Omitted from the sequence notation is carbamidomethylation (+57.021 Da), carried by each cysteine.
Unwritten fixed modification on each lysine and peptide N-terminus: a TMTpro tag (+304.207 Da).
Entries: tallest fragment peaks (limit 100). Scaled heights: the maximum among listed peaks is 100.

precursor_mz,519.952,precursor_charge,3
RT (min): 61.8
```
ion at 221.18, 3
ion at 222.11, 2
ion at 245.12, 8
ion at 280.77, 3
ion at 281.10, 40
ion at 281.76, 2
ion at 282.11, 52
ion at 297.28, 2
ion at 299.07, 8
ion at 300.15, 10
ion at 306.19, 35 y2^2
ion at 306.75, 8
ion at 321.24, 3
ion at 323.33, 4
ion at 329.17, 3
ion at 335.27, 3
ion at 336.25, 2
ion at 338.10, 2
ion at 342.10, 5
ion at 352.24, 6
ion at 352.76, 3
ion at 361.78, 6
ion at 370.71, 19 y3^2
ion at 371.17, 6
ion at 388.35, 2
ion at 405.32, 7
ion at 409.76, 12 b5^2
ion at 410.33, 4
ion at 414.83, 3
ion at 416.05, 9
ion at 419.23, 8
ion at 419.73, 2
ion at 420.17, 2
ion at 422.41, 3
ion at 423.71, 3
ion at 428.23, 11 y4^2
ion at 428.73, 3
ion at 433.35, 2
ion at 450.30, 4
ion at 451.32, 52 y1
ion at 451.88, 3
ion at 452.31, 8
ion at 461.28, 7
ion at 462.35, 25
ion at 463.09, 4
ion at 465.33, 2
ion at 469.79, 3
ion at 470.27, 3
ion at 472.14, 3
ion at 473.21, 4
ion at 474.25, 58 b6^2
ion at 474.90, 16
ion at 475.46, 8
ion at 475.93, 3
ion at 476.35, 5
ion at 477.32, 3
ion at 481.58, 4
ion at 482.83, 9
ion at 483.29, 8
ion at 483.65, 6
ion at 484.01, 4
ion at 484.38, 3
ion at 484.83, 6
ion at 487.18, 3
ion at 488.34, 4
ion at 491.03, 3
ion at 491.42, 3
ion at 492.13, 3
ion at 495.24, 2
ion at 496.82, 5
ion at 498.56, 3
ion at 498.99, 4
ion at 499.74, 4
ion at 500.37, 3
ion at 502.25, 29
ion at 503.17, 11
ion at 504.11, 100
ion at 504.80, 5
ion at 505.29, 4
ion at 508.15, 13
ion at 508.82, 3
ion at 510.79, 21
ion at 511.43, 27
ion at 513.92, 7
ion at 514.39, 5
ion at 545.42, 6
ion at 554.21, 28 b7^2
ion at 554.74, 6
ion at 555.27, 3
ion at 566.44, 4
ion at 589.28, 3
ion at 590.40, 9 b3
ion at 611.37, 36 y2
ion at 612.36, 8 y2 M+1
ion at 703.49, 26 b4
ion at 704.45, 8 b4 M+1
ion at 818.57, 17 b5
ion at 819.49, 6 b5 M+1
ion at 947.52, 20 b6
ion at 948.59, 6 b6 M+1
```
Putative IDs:
  AVDIDECK | very strong
Chemical formula: C54[13C]14H114N12[15N]4O22S
Theoretical neutral mass: 1556.8365 Da
Matched intensity: 35%
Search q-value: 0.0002
Neutral mass: 1556.834 Da

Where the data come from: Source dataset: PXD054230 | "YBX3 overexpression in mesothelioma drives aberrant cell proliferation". The sample was obtained from Homo sapiens. Recorded for this sample: material: cultured cells; extract: OOPS interface (RNA-bound proteins); mixed conditions: mesothelioma patient-derived cell lines 7T, 8T, 13T and healthy primary control cells. Peptides were produced with trypsin as the protease. Mass spectrometer Orbitrap Fusion Lumos, fragmentation CID. The fragment scans are low resolution (about ±0.5 m/z).